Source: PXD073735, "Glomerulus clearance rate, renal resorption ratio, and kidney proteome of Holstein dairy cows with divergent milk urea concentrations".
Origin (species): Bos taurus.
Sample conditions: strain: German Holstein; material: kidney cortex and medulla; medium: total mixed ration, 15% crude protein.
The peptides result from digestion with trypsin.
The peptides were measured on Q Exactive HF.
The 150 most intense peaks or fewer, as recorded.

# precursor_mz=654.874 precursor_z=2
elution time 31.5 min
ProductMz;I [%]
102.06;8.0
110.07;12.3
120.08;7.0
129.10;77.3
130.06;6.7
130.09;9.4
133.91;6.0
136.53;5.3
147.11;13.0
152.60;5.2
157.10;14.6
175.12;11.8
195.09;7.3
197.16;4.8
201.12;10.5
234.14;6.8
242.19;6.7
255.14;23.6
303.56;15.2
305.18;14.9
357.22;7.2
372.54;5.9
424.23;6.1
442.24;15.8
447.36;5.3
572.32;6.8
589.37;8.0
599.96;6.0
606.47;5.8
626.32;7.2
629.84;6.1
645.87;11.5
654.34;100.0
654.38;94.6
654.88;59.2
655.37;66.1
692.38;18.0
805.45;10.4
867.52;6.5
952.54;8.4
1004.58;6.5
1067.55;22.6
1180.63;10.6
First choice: KLDFIHLHGTK (99%)
Modifications: none; Chemical formula: C61H97N17O15; Cleavages seen: 8 of 10; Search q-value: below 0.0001; Source protein: Dipeptidyl peptidase 4 (DPP4, P81425); Observed mass: 1307.733 Da; Order not fixed by the main ion series: H6-L7, G9-T10
Peaks accounted for:
147.11	y1
305.18	y3
442.24	y4
692.38	y6
805.45	y7
952.54	y8
1067.55	y9
1180.63	y10
242.19	b2
357.22	b3
867.52	b7
1004.58	b8
129.10	y1-H2O
130.09	y1-NH3
424.23	y4-H2O
645.87	p-H2O^2+
654.88	p^2+
195.09	internal-HG
110.07	imm. H
120.08	imm. F